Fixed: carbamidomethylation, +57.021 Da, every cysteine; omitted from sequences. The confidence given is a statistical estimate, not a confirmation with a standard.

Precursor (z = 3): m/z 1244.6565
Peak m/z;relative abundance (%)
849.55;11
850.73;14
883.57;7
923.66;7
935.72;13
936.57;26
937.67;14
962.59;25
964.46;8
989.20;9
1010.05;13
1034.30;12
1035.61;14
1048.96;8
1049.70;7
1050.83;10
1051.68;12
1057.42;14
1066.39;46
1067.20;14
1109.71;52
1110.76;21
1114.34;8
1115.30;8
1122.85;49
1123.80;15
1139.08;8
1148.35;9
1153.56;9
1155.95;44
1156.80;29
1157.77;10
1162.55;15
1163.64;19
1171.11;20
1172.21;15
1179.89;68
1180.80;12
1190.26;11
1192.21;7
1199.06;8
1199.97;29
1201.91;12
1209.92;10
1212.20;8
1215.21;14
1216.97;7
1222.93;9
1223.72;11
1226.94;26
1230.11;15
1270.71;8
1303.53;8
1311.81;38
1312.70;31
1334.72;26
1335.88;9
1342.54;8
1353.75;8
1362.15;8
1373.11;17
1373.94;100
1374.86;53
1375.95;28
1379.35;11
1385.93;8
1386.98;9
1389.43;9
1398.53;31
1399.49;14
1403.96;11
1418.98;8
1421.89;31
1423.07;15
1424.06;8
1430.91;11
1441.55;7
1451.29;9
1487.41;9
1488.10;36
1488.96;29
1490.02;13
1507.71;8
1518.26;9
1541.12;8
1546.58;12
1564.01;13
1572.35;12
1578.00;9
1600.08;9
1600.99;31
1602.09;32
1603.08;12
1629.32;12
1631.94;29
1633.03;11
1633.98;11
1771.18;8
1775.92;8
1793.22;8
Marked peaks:
m/z 936.57: y8
m/z 1049.70: y9
m/z 1163.64: y10
m/z 1373.94: y12
m/z 1600.99: y14
m/z 1771.18: y16
m/z 1155.95: y22^2+
m/z 1199.97: y23^2+
m/z 1385.93: y27^2+
m/z 1546.58: y30^2+
m/z 962.59: b9
m/z 1109.71: b10
m/z 1334.72: b13
m/z 1421.89: b14
m/z 1631.94: b16
m/z 1775.92: b18
m/z 1010.05: b21^2+
m/z 1066.39: b22^2+
m/z 1342.54: b27^2+
m/z 1398.53: b28^2+
m/z 1572.35: b31^2+
m/z 1114.34: b23-H2O^2+
m/z 849.55: y7 or b8
m/z 937.67: y8 13C
m/z 1110.76: b10 13C
m/z 1335.88: b13 13C
m/z 1374.86: y12 13C
m/z 1423.07: b14 13C
m/z 1602.09: y14 13C
m/z 1633.03: b16 13C
Leading candidate: LEELGVHAIM(+15.99)PGASPIGSGQ(+0.98)GILNPLNLSFIIEQ(+0.98)AK (confidence 0.70); or LEELGVHAIM(+15.99)PGASPIGSGQ(+0.98)GILNPLN(+0.98)LSFIIEQAK (confidence 0.10)
The doubt is over which residue is modified.
Measured neutral mass: 3730.948 Da

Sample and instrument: Sample species: Bacillus subtilis subsp. subtilis str. 168. The sample: strain: 168 trp+; material: cells (intracellular proteins); extract: Lys-C digest; method: LTQ Orbitrap Elite, CID. Fragmentation was carried out by CID. The fragment scans are low resolution (about ±0.5 m/z).